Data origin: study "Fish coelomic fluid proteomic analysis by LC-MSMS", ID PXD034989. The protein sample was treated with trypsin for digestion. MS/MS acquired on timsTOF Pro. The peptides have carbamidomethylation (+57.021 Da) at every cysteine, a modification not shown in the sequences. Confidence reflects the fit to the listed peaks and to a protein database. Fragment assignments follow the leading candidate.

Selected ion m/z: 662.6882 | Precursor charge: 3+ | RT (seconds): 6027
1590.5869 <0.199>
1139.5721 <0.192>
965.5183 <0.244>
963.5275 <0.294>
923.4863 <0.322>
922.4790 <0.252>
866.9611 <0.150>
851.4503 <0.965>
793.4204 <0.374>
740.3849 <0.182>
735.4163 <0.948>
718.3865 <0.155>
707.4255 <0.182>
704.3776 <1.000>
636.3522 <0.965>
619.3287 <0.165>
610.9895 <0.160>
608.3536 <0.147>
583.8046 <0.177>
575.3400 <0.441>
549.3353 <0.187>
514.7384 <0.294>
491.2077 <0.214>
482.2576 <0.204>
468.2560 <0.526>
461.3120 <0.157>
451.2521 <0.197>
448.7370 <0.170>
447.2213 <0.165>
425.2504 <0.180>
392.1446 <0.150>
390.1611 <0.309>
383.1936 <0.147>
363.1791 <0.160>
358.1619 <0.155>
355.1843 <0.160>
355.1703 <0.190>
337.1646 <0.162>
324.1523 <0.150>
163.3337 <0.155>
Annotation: y5 (575.34); y6 +E (704.38); y7 +F (851.45); y8 +A (922.48); b3 +WPA (355.17); b4 +L (468.26); b6 +PA (636.35); b7 +V (735.42); b9 +ID (963.53); b3-H2O (337.16); a6 (608.35); a7 (707.43); EDL internal (358.16); FED internal (392.14); PALPAV internal (549.34)
Hits:
- WPALPAVIDTAFEDLVTK (very high)
PTMs: none
Chemical formula: C94H144N20O27
Intensity explained: 57%
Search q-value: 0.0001
From protein: Matrix metalloproteinase-9 (LOC110492670, A0A8C7PBU9)
Observed mass: 1985.043 Da